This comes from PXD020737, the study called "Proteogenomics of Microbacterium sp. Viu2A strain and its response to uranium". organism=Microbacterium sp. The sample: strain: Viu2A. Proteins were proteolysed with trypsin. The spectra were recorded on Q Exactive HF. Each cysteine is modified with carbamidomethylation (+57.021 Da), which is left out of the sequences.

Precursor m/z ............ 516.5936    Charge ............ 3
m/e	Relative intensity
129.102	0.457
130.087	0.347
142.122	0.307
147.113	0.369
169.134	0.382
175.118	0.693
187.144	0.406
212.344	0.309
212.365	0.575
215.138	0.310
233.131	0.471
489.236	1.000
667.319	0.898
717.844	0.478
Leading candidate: ITGIADIRDESSDR (0.90)
Formula: C62H106N20O26
Precursor mass error: +0.2 ppm
Explained intensity: 54%
Bond coverage: 4 of 13
Measured neutral mass: 1546.759 Da
Order not fixed by the main ion series: G3-D6, I7-D13
Assignments: [(175.118, "y1"), (187.144, "a2"), (215.138, "b2"), (489.236, "y8(2+)"), (667.319, "y12(2+)"), (717.844, "y13(2+)")]